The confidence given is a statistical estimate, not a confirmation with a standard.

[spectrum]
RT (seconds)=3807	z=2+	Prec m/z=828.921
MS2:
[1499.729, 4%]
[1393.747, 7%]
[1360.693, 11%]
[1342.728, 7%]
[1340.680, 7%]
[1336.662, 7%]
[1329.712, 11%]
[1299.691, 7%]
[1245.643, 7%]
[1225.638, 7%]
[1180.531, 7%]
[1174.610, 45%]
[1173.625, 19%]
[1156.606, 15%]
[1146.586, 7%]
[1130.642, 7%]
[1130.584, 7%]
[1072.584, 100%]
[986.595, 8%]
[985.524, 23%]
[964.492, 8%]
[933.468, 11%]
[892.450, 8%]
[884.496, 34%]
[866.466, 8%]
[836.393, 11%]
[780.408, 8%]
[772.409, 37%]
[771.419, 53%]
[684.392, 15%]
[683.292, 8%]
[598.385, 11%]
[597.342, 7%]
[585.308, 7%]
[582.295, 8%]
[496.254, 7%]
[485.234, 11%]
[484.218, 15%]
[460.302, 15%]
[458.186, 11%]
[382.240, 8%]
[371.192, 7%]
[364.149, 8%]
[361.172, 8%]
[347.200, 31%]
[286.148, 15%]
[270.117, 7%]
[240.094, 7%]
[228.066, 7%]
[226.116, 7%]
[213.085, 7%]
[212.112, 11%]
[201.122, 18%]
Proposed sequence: (pyro)-QSVWTSTISSHLATR
Posterior probability: 0.99
PTMs: cyclisation to pyroglutamate on the N-terminus
Formula: C72H113N21O24
Theoretical neutral mass: 1655.8267 Da
Cleavages seen: 8 of 14
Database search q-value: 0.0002
Neutral mass: 1655.827 Da
Matched peaks: 201.122 = int. IS, 347.200 = y3, 484.218 = b4, 597.342 = y5, 684.392 = y6, 771.419 = y7, 884.496 = y8, 985.524 = y9, 1072.584 = y10, 1156.606 = y11-NH3, 1173.625 = y11, 1180.531 = b11-NH3

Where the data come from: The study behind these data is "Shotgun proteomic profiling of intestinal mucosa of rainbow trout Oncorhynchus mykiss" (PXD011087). Sample origin: Oncorhynchus mykiss. The sample: material: posterior intestinal mucosa; treatment: Yersinia ruckeri biotype 2 (A7959-11) bath exposure; time: 3 days post exposure; extract: FASP tryptic digest. Proteins were subjected to digestion with trypsin. Data acquired on TripleTOF 5600.